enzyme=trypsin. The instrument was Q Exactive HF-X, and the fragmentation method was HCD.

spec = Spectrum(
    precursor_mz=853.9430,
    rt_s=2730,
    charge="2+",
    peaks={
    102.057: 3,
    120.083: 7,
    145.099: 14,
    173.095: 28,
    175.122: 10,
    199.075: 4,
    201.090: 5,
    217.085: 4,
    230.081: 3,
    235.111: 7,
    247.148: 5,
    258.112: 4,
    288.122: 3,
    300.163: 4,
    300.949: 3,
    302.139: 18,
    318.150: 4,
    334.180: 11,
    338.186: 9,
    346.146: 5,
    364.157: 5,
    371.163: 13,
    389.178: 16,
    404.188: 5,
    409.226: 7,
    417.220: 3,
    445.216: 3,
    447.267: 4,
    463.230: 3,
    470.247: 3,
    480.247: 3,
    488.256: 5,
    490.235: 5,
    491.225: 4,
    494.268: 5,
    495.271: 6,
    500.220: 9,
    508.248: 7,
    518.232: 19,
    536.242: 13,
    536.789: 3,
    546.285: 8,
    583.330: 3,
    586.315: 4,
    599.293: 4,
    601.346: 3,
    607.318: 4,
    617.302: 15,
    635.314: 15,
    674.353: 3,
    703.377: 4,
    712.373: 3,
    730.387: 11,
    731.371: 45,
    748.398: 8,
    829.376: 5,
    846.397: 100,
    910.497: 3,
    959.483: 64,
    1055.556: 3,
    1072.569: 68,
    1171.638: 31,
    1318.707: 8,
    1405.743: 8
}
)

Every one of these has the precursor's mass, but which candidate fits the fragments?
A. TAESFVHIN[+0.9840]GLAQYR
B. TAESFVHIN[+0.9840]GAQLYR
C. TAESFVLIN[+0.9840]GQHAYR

C (TAESFVLIN[+0.9840]GQHAYR).

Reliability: very strong
Identified fragments: imm(E) at 102.057, imm(F) at 120.083, a2 at 145.099, b2 at 173.095, y1 at 175.122, internal-ES-18 at 199.075, internal-AE at 201.090, internal-ES at 217.085, internal-SF at 235.111, internal-FV at 247.148, internal-AES at 288.122, b3 at 302.139, internal-SFV at 334.180, y2 at 338.186, internal-ESF-18 at 346.146, internal-ESF at 364.157, b4-18 at 371.163, y3 at 409.226, internal-SFVL at 447.267, y8^2 at 480.247, a5 at 508.248, b5-18 at 518.232, b5 at 536.242, y9^2 at 536.789, y4 at 546.285, a6 at 607.318, b6-18 at 617.302, b6 at 635.314, y5 at 674.353, y12^2 at 703.377, b7-18 at 730.387, y6 at 731.371, b7 at 748.398, y7-17 at 829.376, y7 at 846.397, y8 at 959.483, y9 at 1072.569, y10 at 1171.638, y11 at 1318.707, y12 at 1405.743